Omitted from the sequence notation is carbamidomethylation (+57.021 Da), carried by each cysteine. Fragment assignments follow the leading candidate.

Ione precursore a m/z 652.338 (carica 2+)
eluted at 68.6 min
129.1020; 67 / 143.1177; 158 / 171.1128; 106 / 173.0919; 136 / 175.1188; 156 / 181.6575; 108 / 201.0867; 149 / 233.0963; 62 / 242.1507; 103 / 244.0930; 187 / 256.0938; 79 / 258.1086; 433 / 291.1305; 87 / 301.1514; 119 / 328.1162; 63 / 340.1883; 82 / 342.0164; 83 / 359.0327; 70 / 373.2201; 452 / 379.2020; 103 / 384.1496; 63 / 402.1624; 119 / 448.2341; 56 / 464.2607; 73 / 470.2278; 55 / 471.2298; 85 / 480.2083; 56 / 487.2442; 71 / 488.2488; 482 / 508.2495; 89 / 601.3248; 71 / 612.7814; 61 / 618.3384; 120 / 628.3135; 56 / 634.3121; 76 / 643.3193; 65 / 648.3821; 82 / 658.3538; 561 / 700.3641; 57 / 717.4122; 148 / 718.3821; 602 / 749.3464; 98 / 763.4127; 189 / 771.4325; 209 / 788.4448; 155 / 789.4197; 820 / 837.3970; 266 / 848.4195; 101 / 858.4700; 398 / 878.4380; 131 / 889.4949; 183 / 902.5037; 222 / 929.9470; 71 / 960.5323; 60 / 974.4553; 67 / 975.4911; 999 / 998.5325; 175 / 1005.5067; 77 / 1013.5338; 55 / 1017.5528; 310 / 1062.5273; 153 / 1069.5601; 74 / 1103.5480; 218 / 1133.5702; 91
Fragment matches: 143.1177 -> a2, 171.1128 -> b2, 175.1188 -> y1, 242.1507 -> b3, 373.2201 -> y3, 488.2488 -> y4, 601.3248 -> y5, 628.3135 -> b7-H2O, 658.3538 -> y6, 771.4325 -> y7, 858.4700 -> y8, 998.5325 -> y10-CH4SO, 1005.5067 -> y9, 1062.5273 -> y10, 1069.5601 -> y11-CH4SO, 1133.5702 -> y11
Possible sequences: {"GLAGM[Oxidation]SLGLDPTR": "99%"}
Elemental formula: C54H94N16O19S
Theoretical neutral mass: 1302.6602 Da
Bonds covered: 10 of 12
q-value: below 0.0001
Protein match: Iron-sulfur cluster carrier protein (mrp, P9WJN7)
Protein positions: 368-380
Residues the ladder does not order: G1-L2, P11-T12
Likely also present: TSVGATAVMVAAAR (2+), giving 618.3384 -> y6, 717.4122 -> y7, 788.4448 -> y8, 889.4949 -> y9, 960.5323 -> y10, 1017.5528 -> y11

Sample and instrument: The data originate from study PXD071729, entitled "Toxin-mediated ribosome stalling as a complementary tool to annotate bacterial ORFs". The origin of the sample is Mycobacterium tuberculosis H37Rv. Peptides were produced with trypsin as the protease. Source instrument: Orbitrap Eclipse.